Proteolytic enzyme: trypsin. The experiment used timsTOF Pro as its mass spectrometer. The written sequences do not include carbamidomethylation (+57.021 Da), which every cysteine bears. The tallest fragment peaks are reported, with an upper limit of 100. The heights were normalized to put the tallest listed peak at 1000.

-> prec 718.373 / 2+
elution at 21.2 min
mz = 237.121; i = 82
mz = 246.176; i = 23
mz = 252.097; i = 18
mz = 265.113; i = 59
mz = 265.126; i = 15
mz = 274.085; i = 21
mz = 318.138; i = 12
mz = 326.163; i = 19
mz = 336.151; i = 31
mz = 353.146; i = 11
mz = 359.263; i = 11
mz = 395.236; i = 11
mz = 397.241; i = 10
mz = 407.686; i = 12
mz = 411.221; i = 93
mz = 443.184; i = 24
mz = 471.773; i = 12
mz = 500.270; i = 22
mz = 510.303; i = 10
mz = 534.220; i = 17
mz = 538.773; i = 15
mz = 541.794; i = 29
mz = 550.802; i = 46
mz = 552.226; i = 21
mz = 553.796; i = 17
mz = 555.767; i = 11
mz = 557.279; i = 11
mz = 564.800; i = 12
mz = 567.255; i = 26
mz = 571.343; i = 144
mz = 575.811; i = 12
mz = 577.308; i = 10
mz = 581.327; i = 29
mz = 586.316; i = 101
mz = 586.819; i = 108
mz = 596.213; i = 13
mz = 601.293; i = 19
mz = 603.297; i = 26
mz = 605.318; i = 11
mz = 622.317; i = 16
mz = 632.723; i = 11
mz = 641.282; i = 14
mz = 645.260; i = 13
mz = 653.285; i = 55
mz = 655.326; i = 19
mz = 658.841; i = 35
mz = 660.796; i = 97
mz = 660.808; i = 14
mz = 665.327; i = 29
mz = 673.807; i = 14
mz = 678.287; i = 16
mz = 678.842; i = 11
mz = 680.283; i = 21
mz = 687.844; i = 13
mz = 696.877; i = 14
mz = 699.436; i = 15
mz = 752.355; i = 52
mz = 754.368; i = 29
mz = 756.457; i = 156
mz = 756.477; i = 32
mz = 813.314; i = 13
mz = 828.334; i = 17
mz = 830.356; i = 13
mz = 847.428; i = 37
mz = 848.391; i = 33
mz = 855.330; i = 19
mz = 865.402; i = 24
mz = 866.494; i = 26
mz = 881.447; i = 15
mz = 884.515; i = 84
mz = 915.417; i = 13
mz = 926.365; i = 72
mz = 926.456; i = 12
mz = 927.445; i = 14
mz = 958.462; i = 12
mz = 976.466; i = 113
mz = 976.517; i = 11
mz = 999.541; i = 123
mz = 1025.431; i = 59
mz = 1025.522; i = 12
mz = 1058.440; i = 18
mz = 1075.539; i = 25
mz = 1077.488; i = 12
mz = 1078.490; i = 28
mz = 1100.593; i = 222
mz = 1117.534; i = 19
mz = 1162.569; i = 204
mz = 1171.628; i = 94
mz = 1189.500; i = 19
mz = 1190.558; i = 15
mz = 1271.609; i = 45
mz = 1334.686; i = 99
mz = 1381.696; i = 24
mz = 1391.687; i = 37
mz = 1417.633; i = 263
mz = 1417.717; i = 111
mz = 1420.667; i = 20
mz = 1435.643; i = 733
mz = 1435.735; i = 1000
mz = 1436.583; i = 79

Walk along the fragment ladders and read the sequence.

Charge 2+ and m/z 718.373 put the neutral mass of the precursor at 1434.731 Da.

y-ion ladder, read starting at the C-terminus, from H2O plus a proton (19.018):
y2 246.176: +227.158 = maybe A + R, or K + V; order not shown
y3 359.263: +113.087 = L/I
y5 571.343: +212.080 = maybe D + P; order not shown
y6 699.436: +128.093 = K
y7 756.457: +57.021 = G
y8 884.515: +128.058 = Q
y9 999.541: +115.026 = D
y10 1100.593: +101.052 = T
y11 1171.628: +71.035 = A
y12 1334.686: +163.058 = Y
MH+ minus the last y ion: 101.05 = T

For the b series, read from the N-terminus and start from a proton (1.007):
b2 265.113: +264.106 = maybe T + Y; order not shown
b3 336.151: +71.038 = A
b5 552.226: +216.075 = maybe D + T, or E + S; order not shown
b6 680.283: +128.057 = Q
b8 865.402: +185.119 = maybe G + K; order not shown
b10 1077.488: +212.086 = maybe D + P; order not shown
b11 1190.558: +113.070 = L/I
From the final b ion to the full peptide (MH+, water subtracted): 227.17 = maybe K + V; order not shown

So far the sequence reads TYATDQGK<gap 212.086>L<gap 227.158>, with masses in place of the unread parts. Read L as L or I.

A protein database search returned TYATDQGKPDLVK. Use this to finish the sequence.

212.086 = PD (calculated 212.080)
227.158 = VK (calculated 227.163)
Total: 1434.735 Da calculated, 1434.731 Da from the precursor.

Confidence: 0.99
Identified fragments:
237.121  a2
246.176  y2
265.113  b2
318.138  b3-H2O
336.151  b3
359.263  y3
500.270  y9++
534.220  b5-H2O
541.794  y10-H2O++
550.802  y10++
552.226  b5
571.343  y5
577.308  y11-H2O++
586.316  y11++
586.819  y11++ M+1
658.841  y12-H2O++
680.283  b6
699.436  y6
756.457  y7
865.402  b8
866.494  y8-H2O
884.515  y8
999.541  y9
1077.488  b10
1100.593  y10
1162.569  a11
1171.628  y11
1190.558  b11
1271.609  b12-H2O
1334.686  y12
1435.735  prec